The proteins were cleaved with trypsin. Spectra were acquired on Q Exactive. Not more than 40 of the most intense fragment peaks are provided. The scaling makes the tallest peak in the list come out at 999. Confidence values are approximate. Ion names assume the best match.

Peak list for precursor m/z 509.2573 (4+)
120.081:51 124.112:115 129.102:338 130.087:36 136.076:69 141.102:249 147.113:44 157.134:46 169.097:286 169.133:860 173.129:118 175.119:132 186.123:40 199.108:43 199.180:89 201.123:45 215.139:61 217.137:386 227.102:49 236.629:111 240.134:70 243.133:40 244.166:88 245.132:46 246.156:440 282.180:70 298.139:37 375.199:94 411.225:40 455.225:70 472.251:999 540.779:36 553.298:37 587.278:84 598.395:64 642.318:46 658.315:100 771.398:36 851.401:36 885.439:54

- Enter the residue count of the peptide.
  Peptide length = 18 residues.

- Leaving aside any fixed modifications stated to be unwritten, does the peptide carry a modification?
  Modifications to report: none.

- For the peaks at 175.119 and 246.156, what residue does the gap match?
  The interval measures 71.037 and matches alanine (A), residue mass 71.037.

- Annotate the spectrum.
  175.119 -> y_1 +R; 246.156 -> y_2 +A; 375.199 -> y_3 +E; 472.251 -> y_4 +P; 236.629 -> y_4 2+; 587.278 -> y_5 +D; 658.315 -> y_6 +A; 771.398 -> y_7 +L; 885.439 -> y_8 +N; 245.132 -> b_2 +LM; 455.225 -> y_4-NH3; 217.137 -> a_2; 141.102 -> PA-CO internal; 169.097 -> PA internal; 199.108 -> PE-CO internal; 215.139 -> LE-CO internal; 227.102 -> PE internal; 243.133 -> LE internal; 282.180 -> PAL internal; 298.139 -> PEA internal; 411.225 -> PALE internal

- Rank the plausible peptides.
  LMPALEKNHDNLADPEAR
Match probability: 0.99
Not ruled out: none found

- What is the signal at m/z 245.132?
  m/z 245.132 is labelled b_2, which refers to the first 2 residues (LM), charge 1+.

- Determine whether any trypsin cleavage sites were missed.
  The enzyme failed to cut after K7, giving a count of 1.